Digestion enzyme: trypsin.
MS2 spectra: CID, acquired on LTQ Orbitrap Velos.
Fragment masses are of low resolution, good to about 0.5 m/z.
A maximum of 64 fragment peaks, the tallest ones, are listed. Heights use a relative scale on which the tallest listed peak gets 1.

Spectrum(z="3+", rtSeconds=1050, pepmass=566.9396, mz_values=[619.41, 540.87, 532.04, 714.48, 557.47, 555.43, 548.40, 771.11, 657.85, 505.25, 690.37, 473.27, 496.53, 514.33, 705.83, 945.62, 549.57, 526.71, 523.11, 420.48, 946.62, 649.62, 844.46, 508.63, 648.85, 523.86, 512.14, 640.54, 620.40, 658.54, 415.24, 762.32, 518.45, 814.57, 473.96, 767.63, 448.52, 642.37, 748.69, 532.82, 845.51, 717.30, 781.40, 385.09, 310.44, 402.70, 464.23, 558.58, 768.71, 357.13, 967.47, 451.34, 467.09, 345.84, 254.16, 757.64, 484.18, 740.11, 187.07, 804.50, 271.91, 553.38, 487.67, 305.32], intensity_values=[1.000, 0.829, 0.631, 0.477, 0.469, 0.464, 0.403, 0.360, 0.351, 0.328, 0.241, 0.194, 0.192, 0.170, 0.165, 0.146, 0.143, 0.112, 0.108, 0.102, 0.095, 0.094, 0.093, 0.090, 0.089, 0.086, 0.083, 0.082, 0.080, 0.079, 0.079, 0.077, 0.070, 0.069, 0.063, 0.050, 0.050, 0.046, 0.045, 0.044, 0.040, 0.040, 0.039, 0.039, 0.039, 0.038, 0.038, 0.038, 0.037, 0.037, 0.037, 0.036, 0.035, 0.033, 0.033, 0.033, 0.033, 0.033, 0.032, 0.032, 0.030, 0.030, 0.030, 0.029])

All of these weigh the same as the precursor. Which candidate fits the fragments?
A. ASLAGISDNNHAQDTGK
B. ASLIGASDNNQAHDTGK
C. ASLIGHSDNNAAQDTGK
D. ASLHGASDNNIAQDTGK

ASLIGHSDNNAAQDTGK, choice C. b and y ions matched: 12 for A, 11 for B, 21 for C and 14 for D.

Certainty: almost certain, 99%
Ions assigned: 619.41 y6, 540.87 b11(2+), 532.04 b11-18(2+), 714.48 y14(2+), 548.40 y5, 771.11 y15(2+), 657.85 y13(2+), 505.25 b10(2+), 690.37 y7, 496.53 b10-18(2+), 549.57 y5 iso1, 420.48 y4, 648.85 y13-18(2+), 640.54 b13(2+), 620.40 y6 iso1, 814.57 y16(2+), 448.52 b9(2+), 748.69 b15(2+), 781.40 b8, 402.70 y8(2+), 254.16 b3-18, 804.50 y8, 305.32 y3